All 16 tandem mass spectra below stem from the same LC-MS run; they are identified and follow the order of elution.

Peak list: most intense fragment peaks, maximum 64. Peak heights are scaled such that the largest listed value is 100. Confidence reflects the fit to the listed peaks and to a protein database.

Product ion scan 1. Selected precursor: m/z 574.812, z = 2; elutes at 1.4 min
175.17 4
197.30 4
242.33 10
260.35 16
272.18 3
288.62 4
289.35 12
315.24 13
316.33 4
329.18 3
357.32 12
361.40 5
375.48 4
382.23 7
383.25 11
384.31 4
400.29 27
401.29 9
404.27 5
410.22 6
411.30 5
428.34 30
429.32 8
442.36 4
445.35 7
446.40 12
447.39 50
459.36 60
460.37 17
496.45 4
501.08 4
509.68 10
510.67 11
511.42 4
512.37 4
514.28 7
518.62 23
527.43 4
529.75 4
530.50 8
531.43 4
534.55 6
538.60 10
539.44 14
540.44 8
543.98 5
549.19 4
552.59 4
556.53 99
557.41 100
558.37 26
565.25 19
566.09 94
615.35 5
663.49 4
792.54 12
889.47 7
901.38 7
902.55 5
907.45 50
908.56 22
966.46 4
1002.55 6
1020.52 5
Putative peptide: IKDEETGKTK [99%]
Assigned peaks:
- p-H2O++, 566.09
- y8, 907.45
- y9++, 518.62
- y8 M+1, 908.56
- y7, 792.54
- b3, 357.32
- b2, 242.33
- b8, 901.38
- y8-H2O, 889.47
- b9, 1002.55
- y5, 534.55
- b5, 615.35
- b8 M+1, 902.55
- y6, 663.49
- a3, 329.18

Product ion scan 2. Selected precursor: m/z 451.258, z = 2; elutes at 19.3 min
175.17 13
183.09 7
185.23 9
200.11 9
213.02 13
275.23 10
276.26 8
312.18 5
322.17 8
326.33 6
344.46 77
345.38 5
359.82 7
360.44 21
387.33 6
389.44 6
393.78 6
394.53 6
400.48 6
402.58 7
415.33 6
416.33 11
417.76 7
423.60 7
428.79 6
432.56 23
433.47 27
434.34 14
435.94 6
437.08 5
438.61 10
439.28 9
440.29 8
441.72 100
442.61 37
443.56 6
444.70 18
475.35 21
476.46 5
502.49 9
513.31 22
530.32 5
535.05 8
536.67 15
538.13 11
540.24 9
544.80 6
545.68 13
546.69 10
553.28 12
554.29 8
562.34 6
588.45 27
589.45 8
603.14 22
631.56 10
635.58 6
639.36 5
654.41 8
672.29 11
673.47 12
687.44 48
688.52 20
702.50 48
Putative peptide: AQAELITR [90%]
Assigned peaks:
- y6, 702.50
- b5, 513.31
- y1, 175.17
- y5, 631.56
- y4, 502.49
- b2, 200.11
- b2-NH3, 183.09
- y3, 389.44

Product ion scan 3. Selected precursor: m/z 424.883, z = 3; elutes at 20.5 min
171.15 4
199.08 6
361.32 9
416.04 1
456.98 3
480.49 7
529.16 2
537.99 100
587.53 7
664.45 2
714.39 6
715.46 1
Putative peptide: VVDGPSNKDWR [90%]
Assigned peaks:
- y9++, 537.99
- y2, 361.32
- y10++, 587.53
- y8++, 480.49
- b2, 199.08
- a2, 171.15
- b9++, 456.98

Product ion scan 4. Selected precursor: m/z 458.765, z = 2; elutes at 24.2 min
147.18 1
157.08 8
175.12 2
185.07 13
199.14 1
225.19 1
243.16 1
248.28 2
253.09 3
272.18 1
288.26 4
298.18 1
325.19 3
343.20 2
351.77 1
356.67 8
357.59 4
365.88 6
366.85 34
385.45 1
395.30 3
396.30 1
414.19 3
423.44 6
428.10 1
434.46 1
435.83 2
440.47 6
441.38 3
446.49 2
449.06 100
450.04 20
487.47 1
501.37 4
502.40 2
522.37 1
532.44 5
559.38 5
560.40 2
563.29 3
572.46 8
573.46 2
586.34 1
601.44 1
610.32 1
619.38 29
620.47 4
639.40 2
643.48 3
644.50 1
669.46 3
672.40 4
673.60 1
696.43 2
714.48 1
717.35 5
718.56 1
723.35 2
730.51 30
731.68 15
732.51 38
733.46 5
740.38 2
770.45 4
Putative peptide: ALISHFTK [99%]
Assigned peaks:
- y6, 732.51
- y6++, 366.85
- y5, 619.38
- b2, 185.07
- a2, 157.08
- y7++, 423.44
- y4, 532.44
- y6 M+1, 733.46
- b7, 770.45
- y5 M+1, 620.47
- b6, 669.46
- y3, 395.30

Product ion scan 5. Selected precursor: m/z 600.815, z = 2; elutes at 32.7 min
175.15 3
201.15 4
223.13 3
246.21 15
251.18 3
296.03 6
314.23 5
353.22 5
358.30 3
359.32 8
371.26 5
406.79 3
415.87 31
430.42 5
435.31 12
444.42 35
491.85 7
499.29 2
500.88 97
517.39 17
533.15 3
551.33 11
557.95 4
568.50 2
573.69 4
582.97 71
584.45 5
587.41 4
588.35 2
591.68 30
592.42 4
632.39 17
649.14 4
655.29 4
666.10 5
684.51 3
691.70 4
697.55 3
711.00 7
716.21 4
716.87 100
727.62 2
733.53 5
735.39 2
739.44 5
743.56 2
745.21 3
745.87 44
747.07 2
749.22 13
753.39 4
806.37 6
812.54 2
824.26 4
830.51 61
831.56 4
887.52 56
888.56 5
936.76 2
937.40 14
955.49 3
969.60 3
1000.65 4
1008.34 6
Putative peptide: EALGPTDSAIAR [99%]
Assigned peaks:
- y10++, 500.88
- y8, 830.51
- y9, 887.52
- y9++, 444.42
- y8++, 415.87
- p-H2O++, 591.68
- y5, 517.39
- y6, 632.39
- y2, 246.21
- b10-H2O, 937.40
- y9-H2O++, 435.31
- b6-H2O, 551.33
- y3, 359.32
- b4-H2O, 353.22
- b4, 371.26
- y9 M+1, 888.56
- b3, 314.23
- y7, 733.53
- y4, 430.42
- y10, 1000.65
- b2, 201.15
- b8-H2O, 753.39
- y8 M+1, 831.56
- y1, 175.15
- b10, 955.49
- b7, 684.51
- y8-H2O, 812.54

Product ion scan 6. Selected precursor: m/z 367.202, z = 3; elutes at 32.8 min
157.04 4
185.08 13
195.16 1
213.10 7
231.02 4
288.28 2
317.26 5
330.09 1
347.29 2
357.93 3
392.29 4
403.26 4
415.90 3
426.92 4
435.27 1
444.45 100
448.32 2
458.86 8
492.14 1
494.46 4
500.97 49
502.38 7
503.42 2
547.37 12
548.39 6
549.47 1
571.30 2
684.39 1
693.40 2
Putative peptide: VLGHFNDIGK [99%]
Assigned peaks:
- y8++, 444.45
- y9++, 500.97
- a2, 185.08
- b2, 213.10
- y3, 317.26
- b7++, 392.29
- y7++, 415.90
- y6, 693.40

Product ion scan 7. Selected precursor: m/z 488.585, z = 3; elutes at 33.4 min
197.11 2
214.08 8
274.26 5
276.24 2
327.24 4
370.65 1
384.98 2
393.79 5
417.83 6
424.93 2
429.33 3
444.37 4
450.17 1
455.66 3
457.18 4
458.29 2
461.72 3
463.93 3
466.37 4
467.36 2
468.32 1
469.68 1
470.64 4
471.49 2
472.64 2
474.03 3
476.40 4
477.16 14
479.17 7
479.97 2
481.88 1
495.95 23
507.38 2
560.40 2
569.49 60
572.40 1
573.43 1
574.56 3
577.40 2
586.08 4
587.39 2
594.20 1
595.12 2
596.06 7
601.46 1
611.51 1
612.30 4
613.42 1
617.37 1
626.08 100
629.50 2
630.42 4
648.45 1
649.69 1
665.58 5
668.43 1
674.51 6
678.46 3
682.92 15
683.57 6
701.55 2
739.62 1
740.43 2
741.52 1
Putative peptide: VNLFRPTENM(ox)AR [99%]
Assigned peaks:
- y10++, 626.08
- y9++, 569.49
- y8++, 495.95
- y11++, 682.92
- b2, 214.08
- b3, 327.24
- b5, 630.42

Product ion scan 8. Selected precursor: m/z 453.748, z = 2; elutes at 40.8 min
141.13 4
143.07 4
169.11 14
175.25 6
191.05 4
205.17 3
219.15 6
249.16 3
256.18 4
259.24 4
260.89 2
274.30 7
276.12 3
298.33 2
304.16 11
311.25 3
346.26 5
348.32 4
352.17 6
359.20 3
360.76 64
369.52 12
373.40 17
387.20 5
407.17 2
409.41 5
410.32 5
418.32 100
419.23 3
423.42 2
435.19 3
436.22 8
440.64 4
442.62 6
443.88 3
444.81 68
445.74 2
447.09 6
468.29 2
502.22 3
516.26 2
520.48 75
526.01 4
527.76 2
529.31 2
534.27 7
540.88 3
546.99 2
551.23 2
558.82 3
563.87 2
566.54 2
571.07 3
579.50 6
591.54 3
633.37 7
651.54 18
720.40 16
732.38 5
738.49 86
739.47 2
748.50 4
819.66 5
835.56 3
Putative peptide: APSMFVVR [99%]
Assigned peaks:
- y7++, 418.32
- y6, 738.49
- y4, 520.48
- p-H2O++, 444.81
- y6-H2O++, 360.76
- y5, 651.54
- y3, 373.40
- y6-H2O, 720.40
- b2, 169.11
- y6++ or b4-H2O, 369.52
- y2, 274.30
- b6, 633.37
- b5, 534.27
- y1, 175.25
- b4, 387.20
- b7, 732.38
- a2, 141.13
- y7, 835.56
- b5-H2O, 516.26
- y6 M+1, 739.47

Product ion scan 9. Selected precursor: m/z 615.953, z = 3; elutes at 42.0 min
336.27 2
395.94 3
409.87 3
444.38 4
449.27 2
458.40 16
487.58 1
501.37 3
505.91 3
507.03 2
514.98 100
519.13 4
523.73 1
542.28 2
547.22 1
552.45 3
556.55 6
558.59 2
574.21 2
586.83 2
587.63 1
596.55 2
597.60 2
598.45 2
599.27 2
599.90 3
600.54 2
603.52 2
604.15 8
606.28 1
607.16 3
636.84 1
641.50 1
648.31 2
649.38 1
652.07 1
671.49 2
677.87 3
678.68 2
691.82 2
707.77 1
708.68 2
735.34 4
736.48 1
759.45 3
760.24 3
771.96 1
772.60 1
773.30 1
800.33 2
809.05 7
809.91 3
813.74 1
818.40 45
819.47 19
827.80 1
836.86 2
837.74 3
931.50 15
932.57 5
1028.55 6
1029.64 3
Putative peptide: SHEGYPFPPVSTDEQR [99%]
Assigned peaks:
- y9++, 514.98
- b7, 818.40
- b7 M+1, 819.47
- b8++, 458.40
- y8, 931.50
- b10++, 556.55
- y9, 1028.55
- y8 M+1, 932.57
- y6, 735.34
- b7++, 409.87
- y9 M+1, 1029.64
- b11++, 599.90
- b5, 574.21
- y5, 648.31
- y6 M+1, 736.48
- y5 M+1, 649.38

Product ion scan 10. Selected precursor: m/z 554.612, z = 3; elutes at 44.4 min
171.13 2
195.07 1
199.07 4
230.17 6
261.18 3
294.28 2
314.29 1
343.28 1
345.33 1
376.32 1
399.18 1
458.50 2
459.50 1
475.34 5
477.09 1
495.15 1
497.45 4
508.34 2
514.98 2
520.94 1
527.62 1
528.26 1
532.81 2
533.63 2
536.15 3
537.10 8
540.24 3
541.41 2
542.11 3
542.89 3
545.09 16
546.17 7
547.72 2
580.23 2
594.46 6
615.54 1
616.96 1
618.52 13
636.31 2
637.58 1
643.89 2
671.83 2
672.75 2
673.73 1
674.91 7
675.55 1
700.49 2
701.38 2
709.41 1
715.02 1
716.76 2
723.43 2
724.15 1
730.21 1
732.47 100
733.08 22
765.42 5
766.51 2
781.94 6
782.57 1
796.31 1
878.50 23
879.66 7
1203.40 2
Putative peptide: VVDLIEHM(ox)YAVDNK [99%]
Assigned peaks:
- y12++, 732.47
- y10++, 618.52
- y11++, 674.91
- b10++, 594.46
- y13++, 781.94
- y4, 475.34
- y8++, 497.45
- b2, 199.07
- y2, 261.18
- b5, 540.24
- b11++, 643.89
- b12++, 701.38

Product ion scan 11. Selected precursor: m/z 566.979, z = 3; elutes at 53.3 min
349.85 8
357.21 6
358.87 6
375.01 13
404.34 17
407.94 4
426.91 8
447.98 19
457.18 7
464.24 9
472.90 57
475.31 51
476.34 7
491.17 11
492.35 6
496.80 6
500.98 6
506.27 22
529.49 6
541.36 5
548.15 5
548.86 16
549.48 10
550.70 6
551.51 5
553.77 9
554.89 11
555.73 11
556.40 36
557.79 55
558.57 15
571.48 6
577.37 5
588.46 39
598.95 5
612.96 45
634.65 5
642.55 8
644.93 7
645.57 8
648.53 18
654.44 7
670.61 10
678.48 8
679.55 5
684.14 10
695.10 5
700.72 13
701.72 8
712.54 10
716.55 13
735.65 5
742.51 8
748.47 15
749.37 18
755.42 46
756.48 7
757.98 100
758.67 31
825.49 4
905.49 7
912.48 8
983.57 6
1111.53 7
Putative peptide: AIDDKVLPMQLAQTR [99%]
Assigned peaks:
- y13++, 757.98
- y8++, 472.90
- y4, 475.31
- b7, 755.42
- b11++, 612.96
- y5, 588.46
- b10++, 556.40
- b12++, 648.53
- y3, 404.34
- y6, 716.55
- y12++, 700.72
- b13++, 712.54
- b6, 642.55
- b8++, 426.91
- y4 M+1, 476.34
- b7 M+1, 756.48
- b10, 1111.53
- y5-NH3, 571.48
- b9, 983.57
- y9++, 529.49
- y6++, 358.87

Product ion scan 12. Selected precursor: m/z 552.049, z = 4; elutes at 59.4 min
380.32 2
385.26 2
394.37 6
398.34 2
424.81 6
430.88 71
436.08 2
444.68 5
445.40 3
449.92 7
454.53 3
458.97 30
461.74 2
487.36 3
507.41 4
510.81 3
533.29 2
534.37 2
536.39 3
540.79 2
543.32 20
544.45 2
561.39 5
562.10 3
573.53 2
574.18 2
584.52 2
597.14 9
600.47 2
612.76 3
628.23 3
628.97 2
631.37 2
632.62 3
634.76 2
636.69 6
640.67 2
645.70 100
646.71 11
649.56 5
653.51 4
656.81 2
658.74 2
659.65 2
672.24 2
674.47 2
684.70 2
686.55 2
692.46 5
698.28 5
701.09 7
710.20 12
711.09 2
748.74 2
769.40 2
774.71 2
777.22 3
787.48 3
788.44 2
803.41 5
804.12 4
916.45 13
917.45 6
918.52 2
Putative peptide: LFHYPEEPATLYLTNLRK [99%]
Assigned peaks:
- y11++, 645.70
- y11+++, 430.88
- b7++, 458.97
- b7, 916.45
- y12++, 710.20
- y10++, 597.14
- b7 M+1, 917.45
- b6, 787.48
- y5, 631.37
- b6 M+1, 788.44

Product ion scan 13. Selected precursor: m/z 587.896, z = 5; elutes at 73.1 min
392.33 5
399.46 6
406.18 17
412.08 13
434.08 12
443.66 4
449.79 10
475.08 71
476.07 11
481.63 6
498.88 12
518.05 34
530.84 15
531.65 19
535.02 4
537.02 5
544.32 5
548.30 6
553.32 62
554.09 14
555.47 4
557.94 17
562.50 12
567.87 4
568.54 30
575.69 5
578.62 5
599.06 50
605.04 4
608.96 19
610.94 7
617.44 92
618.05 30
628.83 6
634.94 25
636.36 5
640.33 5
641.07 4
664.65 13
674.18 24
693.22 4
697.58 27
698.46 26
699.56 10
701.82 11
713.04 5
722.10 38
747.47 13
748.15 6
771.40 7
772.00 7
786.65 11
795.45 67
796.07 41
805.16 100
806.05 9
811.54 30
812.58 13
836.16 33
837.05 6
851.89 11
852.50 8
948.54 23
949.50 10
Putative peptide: NVKPEHYLNTMDFLQAIRETQEKM [90%]
Assigned peaks:
- y13++, 805.16
- y10++, 617.44
- b13++, 795.45
- y9++, 553.32
- b10++, 599.06
- b12++, 722.10
- y8++, 518.05
- b14+++ or b5, 568.54
- b16+++, 634.94
- b11++, 664.65
- y12+++, 498.88
- b14++, 851.89
- b9++, 548.30
- y5, 636.36

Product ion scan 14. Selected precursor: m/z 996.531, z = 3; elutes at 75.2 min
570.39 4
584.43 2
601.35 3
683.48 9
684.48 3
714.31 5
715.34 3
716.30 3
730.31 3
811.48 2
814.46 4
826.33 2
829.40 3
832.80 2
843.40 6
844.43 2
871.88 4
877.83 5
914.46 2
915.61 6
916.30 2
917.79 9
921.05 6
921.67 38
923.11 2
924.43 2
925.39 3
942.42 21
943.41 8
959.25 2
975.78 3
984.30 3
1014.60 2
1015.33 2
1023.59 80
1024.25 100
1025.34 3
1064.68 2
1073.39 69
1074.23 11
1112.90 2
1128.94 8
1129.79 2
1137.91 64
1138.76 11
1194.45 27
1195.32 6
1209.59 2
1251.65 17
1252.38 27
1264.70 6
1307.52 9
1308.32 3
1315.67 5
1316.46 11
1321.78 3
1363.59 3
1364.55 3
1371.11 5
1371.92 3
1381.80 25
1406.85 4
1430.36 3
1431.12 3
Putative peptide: LIMQDLEVPDGLTSLGYTKDDIPNLVK [90%]
Assigned peaks:
- y19++, 1023.59
- y20++, 1073.39
- y21++, 1137.91
- y22++ or b11-NH3, 1194.45
- b8, 942.42
- y23++, 1251.65
- y6, 683.48
- y17++, 917.79
- b12-NH3, 1307.52
- b8 M+1, 943.41
- b7, 843.40
- b6, 714.31
- y5, 570.39
- b8-NH3, 925.39
- b5, 601.35
- y6 M+1, 684.48
- b8-H2O, 924.43
- b7 M+1, 844.43

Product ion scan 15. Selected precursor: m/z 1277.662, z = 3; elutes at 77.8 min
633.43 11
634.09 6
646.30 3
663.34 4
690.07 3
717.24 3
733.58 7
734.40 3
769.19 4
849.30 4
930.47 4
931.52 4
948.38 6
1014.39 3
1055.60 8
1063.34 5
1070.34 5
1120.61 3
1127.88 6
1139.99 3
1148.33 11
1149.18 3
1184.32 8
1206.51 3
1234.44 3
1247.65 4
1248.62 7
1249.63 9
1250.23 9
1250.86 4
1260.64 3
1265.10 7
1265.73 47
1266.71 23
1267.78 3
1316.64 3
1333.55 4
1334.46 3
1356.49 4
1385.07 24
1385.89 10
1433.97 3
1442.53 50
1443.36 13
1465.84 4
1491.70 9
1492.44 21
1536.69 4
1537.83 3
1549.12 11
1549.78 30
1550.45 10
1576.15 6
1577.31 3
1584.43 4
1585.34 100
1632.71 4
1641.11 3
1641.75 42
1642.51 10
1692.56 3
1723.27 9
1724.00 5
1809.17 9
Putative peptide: SQGNYIADVDGNVMLDIFTQIASIPIGYNHPNLLK [90%]
Assigned peaks:
- y26++, 1442.53
- y11, 1265.73
- y30++, 1641.75
- y25++, 1385.07
- y11 M+1, 1266.71
- y11++, 633.43
- b21++, 1148.33
- y28++, 1549.12
- y31++, 1723.27
- y27++, 1491.70
- y22++, 1249.63
- y9, 1055.60
- y21++, 1184.32
- y20++, 1127.88
- b9, 948.38
- b10, 1063.34
- y19++, 1070.34
- y24++, 1356.49
- b13, 1333.55
- y13, 1465.84
- y11-H2O, 1247.65
- b8, 849.30
- b9-H2O, 930.47
- b6, 663.34
- b12, 1234.44
- b16, 1692.56
- b13 M+1, 1334.46
- y12++, 690.07
- b6-NH3, 646.30
- b7-NH3, 717.24
- b11, 1120.61
- b13-NH3, 1316.64

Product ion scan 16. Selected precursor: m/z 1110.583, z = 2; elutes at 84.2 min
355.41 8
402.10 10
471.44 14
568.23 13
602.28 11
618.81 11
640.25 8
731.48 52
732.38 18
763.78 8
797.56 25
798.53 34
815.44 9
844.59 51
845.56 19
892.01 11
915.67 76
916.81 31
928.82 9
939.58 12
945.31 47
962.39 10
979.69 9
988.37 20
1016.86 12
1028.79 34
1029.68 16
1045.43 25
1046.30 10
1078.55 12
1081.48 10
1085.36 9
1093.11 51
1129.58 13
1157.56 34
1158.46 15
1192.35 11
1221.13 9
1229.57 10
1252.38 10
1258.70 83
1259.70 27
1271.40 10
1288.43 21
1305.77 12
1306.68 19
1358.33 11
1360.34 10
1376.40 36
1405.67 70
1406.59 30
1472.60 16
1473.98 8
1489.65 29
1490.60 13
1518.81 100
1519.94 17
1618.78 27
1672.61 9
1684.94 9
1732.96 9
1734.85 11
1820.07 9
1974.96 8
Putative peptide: WNTSNVLFTEIAIEDQLVK [99%]
Assigned peaks:
- y13, 1518.81
- y11, 1258.70
- y8, 915.67
- y12, 1405.67
- y6, 731.48
- y7, 844.59
- b8-NH3, 945.31
- b12, 1376.40
- y9, 1028.79
- b7-NH3, 798.53
- y10, 1157.56
- y8 M+1, 916.81
- y12 M+1, 1406.59
- b13, 1489.65
- y11 M+1, 1259.70
- b14, 1618.78
- b7-H2O, 797.56
- b9-H2O, 1045.43
- y7 M+1, 845.56
- y6 M+1, 732.38
- y13 M+1, 1519.94
- b13-NH3, 1472.60
- y9 M+1, 1029.68
- y10 M+1, 1158.46
- b13 M+1, 1490.60
- b11, 1305.77
- y5, 602.28
- b10, 1192.35
- b8, 962.39
- b3, 402.10
- b9-H2O M+1, 1046.30
- b7, 815.44
- b17, 1974.96

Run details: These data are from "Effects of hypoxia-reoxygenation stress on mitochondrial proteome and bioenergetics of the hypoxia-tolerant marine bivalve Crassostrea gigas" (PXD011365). The specimen is from Magallana gigas. Recorded for this sample: material: gill mitochondria. The proteins underwent trypsin digestion. Precursor fragmentation: CID. Fragments were measured at unit resolution, so match them within 0.5 m/z.